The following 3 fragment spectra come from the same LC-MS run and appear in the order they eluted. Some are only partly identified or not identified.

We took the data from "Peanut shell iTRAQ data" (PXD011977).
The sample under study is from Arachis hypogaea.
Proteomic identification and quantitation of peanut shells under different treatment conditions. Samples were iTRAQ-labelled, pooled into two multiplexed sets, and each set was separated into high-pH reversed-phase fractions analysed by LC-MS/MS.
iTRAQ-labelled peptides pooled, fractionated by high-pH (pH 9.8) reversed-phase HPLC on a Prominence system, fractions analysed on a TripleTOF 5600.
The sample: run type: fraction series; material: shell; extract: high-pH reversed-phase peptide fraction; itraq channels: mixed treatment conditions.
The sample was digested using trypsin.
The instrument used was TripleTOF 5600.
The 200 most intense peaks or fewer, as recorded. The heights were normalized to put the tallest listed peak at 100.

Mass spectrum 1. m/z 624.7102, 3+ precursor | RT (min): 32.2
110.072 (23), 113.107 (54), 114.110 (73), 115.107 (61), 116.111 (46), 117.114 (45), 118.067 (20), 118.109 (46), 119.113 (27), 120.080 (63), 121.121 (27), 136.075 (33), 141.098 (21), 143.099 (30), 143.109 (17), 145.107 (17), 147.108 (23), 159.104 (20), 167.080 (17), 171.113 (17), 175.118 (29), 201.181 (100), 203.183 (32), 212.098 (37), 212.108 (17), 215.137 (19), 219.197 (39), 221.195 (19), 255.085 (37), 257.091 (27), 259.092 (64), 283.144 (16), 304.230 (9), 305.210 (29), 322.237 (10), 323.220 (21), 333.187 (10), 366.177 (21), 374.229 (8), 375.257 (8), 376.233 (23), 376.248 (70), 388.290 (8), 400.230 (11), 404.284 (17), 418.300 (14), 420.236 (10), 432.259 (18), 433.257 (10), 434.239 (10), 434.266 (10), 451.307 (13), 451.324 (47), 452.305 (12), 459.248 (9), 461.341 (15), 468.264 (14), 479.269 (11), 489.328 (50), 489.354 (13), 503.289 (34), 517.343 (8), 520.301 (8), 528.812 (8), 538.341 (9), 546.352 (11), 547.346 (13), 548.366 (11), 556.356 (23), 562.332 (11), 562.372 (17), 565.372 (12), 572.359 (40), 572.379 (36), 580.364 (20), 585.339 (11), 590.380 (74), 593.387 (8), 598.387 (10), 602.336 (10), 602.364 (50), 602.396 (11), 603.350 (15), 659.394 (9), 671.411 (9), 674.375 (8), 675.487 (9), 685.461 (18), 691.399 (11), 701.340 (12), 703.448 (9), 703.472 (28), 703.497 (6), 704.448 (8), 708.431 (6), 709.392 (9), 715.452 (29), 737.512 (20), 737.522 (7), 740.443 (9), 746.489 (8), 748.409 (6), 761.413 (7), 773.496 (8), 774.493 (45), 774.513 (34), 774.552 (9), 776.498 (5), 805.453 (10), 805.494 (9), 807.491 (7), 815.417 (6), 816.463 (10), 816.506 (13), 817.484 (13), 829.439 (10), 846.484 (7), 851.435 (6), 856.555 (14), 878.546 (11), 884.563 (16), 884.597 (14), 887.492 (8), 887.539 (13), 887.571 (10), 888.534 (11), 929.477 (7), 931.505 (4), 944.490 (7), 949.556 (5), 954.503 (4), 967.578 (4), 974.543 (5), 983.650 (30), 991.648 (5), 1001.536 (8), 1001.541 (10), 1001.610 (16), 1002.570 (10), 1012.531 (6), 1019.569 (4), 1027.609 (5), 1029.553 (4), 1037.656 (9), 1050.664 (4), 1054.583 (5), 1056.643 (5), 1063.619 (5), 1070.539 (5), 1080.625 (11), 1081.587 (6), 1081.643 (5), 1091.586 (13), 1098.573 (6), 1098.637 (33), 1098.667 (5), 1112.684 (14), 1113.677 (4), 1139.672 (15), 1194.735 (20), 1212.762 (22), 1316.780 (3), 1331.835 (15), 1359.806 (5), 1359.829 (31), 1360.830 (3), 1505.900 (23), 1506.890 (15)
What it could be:
1) (+304.21)-AITLAPNATIVAVASR - 99%
Observed mass: 1871.109 Da
Explained peaks:
113.11 → reporter
114.11 → reporter
115.11 → reporter
116.11 → reporter
117.11 → reporter
118.11 → reporter
119.11 → reporter
121.12 → reporter
175.12 → y1
333.19 → y3
376.25 → b1
400.23 → y8-NH3(2+)
432.26 → y4
461.34 → a2
489.33 → b2
503.29 → y5
572.38 → b3-H2O
585.34 → y12(2+)
590.38 → b3
602.36 → y6
685.46 → b4-H2O
703.47 → b4
715.45 → y7
740.44 → y15-NH3(2+)
774.49 → b5
816.51 → y8
887.54 → y9
967.58 → b7-H2O
1056.64 → b8
1080.63 → y11-H2O
1081.59 → y11-NH3
1098.64 → y11
1139.67 → b9-H2O
Likely interfering peptide: (+304.21)-K(+304.21)FVQTFFLAPQEK(+304.21), charge 4, m/z 624.62; its peaks: y2 580.36, b3 983.65, b5 1212.76, b6 1359.83, b7 1506.89

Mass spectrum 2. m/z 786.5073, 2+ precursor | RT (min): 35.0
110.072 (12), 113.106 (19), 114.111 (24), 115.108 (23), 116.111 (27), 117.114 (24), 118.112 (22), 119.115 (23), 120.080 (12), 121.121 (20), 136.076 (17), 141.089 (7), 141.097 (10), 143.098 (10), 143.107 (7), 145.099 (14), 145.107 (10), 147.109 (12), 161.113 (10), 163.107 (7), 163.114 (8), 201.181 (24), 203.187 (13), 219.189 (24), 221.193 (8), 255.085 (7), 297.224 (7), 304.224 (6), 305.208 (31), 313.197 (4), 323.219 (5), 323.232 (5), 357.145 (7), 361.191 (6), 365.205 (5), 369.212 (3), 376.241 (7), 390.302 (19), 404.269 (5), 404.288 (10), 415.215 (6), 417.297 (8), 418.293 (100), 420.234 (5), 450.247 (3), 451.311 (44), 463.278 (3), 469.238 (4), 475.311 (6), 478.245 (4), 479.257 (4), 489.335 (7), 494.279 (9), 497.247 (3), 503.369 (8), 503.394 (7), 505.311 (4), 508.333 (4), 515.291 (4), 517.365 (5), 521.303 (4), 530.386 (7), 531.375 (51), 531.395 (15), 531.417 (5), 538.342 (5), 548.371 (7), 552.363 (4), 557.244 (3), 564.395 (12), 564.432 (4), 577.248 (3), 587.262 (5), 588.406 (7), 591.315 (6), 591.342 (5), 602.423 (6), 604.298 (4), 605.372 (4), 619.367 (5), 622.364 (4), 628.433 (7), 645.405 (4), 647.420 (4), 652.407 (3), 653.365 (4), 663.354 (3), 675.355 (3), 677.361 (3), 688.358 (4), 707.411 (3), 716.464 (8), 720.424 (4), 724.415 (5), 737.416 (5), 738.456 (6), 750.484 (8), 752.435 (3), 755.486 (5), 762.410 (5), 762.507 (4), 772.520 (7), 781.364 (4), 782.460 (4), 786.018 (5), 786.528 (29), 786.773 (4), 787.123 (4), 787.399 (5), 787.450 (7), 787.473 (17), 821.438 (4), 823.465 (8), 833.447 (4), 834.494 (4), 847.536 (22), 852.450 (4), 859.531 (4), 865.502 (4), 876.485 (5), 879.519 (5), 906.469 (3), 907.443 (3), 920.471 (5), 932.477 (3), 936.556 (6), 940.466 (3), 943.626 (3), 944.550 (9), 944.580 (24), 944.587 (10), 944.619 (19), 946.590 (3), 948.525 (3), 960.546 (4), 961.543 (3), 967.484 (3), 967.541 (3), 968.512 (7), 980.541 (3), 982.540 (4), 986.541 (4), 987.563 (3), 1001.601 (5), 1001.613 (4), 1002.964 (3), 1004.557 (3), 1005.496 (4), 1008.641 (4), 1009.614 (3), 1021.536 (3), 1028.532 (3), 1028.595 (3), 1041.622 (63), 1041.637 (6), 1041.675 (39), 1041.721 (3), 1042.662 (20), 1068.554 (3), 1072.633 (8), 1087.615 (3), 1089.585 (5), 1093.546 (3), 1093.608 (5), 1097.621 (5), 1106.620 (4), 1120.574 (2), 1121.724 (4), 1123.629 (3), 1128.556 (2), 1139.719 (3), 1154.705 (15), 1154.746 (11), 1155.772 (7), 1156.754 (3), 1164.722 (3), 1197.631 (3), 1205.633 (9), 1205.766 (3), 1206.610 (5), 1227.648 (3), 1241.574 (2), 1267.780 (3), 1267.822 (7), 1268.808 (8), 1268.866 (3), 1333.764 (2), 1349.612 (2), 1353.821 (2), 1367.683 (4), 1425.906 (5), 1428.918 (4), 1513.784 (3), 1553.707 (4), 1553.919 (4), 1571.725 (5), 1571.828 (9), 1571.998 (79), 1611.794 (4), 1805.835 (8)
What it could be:
1) (+304.21)-ILPPPWLK(+304.21) - 99%
Observed mass: 1571.000 Da
Explained peaks:
113.11 → reporter
114.11 → reporter
115.11 → reporter
116.11 → reporter
117.11 → reporter
118.11 → reporter
119.12 → reporter
121.12 → reporter
305.21 → cleaved tag
390.30 → a1
418.29 → b1
451.31 → y1
478.25 → internal PPPW
503.39 → a2
531.38 → b2
564.40 → y2
628.43 → b3
750.48 → y3
847.54 → y4
944.59 → y5
1041.64 → y6
1154.71 → y7
1572.00 → precursor

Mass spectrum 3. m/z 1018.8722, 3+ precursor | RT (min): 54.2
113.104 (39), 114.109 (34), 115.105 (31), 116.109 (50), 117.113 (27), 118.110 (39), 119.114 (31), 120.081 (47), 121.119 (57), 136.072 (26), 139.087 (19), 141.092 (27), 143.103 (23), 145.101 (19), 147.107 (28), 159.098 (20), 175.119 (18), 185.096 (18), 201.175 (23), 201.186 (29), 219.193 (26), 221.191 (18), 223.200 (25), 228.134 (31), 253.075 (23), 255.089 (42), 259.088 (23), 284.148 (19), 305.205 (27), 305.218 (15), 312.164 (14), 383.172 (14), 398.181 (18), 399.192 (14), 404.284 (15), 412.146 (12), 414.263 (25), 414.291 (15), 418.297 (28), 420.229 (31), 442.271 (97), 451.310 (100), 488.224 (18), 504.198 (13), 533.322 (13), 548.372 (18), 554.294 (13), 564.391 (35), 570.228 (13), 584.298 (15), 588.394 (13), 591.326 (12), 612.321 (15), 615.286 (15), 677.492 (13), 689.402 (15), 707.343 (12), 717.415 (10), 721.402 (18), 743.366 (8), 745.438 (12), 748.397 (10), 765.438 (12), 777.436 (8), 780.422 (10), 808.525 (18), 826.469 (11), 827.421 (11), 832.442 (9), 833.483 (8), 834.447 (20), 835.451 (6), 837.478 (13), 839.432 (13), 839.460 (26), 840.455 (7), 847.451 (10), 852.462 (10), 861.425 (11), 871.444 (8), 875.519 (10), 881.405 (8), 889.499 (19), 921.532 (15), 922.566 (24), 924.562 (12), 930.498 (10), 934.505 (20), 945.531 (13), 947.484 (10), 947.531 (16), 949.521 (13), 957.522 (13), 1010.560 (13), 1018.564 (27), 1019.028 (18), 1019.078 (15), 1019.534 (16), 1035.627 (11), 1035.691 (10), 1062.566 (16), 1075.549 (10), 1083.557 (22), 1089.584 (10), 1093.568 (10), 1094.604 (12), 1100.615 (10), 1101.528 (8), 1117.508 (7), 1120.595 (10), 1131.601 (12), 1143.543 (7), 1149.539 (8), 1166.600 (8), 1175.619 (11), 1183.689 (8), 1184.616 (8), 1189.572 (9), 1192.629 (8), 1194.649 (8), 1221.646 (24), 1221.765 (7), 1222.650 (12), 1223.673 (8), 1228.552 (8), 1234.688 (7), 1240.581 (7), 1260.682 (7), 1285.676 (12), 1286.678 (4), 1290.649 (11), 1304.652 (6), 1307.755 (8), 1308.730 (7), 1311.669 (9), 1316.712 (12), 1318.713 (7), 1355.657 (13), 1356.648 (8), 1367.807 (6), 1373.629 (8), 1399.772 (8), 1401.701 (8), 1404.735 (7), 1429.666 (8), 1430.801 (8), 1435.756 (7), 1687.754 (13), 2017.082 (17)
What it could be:
1) (+304.21)-HPWNIMTTSADEGQFLNMLLK(+304.21) - 45%
2) (+304.21)-HPWNLMTTSADEGQFLNMLLK(+304.21) - 45%
Leucine and isoleucine cannot be told apart here.
Observed mass: 3053.595 Da
Explained peaks, taking the likeliest candidate:
113.10 → reporter
114.11 → reporter
115.11 → reporter
116.11 → reporter
117.11 → reporter
118.11 → reporter
119.11 → reporter
121.12 → reporter
398.18 → internal PWN
420.23 → b4(2+)
442.27 → b1
451.31 → y1
564.39 → y2
584.30 → b7-NH3(2+)
677.49 → y3
808.53 → y4
839.43 → y19(3+)
839.46 → b4
922.57 → y5
934.51 → b5-H2O
1083.56 → b6
1166.60 → b7-H2O
1184.62 → b7
1189.57 → b18(2+)
1285.68 → b8
1286.68 → b8 13C
1355.66 → b9-NH3
1367.81 → y9